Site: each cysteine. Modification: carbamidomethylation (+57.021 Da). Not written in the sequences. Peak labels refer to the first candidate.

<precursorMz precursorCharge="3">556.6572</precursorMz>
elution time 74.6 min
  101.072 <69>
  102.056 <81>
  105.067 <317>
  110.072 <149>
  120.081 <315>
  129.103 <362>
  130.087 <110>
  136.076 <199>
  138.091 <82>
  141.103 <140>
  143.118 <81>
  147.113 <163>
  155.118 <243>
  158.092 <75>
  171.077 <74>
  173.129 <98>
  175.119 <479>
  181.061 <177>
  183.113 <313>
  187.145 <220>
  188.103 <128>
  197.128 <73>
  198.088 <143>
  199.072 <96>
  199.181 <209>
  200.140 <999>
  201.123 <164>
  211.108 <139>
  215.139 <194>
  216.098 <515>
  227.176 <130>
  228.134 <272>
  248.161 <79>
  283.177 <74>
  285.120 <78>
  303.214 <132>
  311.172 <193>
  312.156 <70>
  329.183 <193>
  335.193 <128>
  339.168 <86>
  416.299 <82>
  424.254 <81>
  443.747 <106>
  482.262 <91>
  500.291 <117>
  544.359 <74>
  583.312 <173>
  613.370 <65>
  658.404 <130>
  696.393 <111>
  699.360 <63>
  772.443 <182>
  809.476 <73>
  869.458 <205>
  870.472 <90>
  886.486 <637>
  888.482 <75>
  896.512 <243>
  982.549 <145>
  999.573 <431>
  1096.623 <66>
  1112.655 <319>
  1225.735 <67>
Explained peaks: 175.119 y_1, 303.214 y_2, 416.299 y_3, 544.359 y_4, 658.404 y_5, 772.443 y_6, 886.486 y_7, 443.747 y_7++, 999.573 y_8, 500.291 y_8++, 1112.655 y_9, 1225.735 y_10, 613.370 y_10++, 228.134 b_2, 158.092 y_1-NH3, 869.458 y_7-NH3, 982.549 y_8-NH3, 211.108 b_2-NH3, 200.140 a_2, 187.145 int TL-CO, 188.103 int NT-CO, 197.128 int TL-H2O, 198.088 int NT-H2O, 199.181 int LL-CO, 215.139 int TL, 216.098 int NT, 227.176 int LL, 311.172 int LNT-H2O, 329.183 int LNT, 101.072 imm(Q)
Proposed sequence: NLNTLLLNNNQIKR - 0.95
Calculated monoisotopic mass: 1666.9479 Da
Precursor mass error: +1.1 ppm
Explained intensity: 59%
Backbone bonds with an ion: 11 of 13
Protein match: Peroxidasin homolog (PXDN, Q92626)
Residues: 87-100
Measured neutral mass: 1666.950 Da
Order not shown by the fragments: N1-L2, N3-T4

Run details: Taxon: Homo sapiens. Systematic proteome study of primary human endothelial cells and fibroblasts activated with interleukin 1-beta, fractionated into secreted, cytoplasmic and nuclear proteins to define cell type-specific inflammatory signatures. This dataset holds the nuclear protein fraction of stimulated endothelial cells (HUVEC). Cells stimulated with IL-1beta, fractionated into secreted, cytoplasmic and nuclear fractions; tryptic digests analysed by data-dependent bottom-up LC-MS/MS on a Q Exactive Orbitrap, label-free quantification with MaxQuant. Sample conditions: strain: HUVEC (primary human umbilical vein endothelial cells); material: endothelial cells; treatment: interleukin 1-beta; extract: nuclear protein fraction; method: label-free DDA, Q Exactive. The proteins underwent trypsin digestion. Fragmentation was carried out by HCD.